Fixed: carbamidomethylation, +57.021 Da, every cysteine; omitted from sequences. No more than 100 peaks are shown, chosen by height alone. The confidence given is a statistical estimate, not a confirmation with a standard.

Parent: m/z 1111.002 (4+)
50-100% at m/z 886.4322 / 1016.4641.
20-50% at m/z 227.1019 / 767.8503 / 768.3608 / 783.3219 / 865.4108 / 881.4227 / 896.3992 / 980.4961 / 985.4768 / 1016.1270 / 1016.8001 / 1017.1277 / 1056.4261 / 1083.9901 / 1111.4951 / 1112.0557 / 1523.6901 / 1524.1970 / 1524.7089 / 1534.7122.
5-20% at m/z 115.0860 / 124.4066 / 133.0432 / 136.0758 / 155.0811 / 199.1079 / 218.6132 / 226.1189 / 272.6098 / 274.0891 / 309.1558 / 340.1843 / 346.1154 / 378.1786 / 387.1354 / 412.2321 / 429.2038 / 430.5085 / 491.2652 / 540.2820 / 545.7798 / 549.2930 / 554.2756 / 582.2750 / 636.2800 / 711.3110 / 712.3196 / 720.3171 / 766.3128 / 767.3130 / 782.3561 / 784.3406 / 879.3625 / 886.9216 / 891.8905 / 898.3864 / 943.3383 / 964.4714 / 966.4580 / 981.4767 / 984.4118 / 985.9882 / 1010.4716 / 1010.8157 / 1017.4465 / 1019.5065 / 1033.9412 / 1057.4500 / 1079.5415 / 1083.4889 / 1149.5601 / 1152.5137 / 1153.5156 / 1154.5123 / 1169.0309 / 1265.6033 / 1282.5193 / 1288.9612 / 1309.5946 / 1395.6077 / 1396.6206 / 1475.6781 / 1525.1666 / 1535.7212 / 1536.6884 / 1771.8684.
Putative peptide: ISCQFM(+15.99)LCPELPPNCIEAVVVADSCPQCGQVGCVHAGHK
How sure: fairly high
Formula: C185H294N54O59S7
Monoisotopic mass: 4439.9710 Da
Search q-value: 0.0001
Neutral mass: 4439.979 Da
Order taken from the database: I1-F5, P9-E10, P12-V19, A22-C25, P26-Q27, G29-Q30, G32-V34, A36-K39
Assignments:
ion	m/z
y(4)	412.2321
y(5)	549.2930
y(8)	865.4108
y(9)	964.4714
y(11)	1149.5601
y(12)	1309.5946
y(14)	1534.7122
y(14)(2+)	767.8503
y(18)(2+)	984.4118
y(19)(2+)	1033.9412
y(20)(2+)	1083.4889
y(28)(2+)	1523.6901
y(28)(3+)	1016.1270
b(5)	636.2800
b(6)	783.3219
b(7)	896.3992
b(8)	1056.4261
b(10)	1282.5193
b(11)	1395.6077
b(7)-NH3	879.3625
internal PPN	309.1558
internal PEL	340.1843
internal QCG	346.1154
internal CPE	387.1354
internal PPNCIE	711.3110
immonium C(cam)	133.0432
internal PPNCIE+i	712.3196
y(28)(3+)+i	1016.4641
y(28)(3+)+2i	1016.8001
y(28)(3+)+3i	1017.1277
y(20)(2+)+i	1083.9901
b(11)+i	1396.6206
y(28)(2+)+i	1524.1970
y(28)(2+)+2i	1524.7089
y(14)+i	1535.7212

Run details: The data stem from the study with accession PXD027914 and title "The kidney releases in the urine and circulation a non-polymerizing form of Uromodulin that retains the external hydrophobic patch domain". The sample originates from Homo sapiens. Sample details: material: urine; method: Orbitrap Exploris 480, FAIMS 3 compensation voltages, 180 min gradient. Protease for the digest: trypsin. Fragmentation = HCD.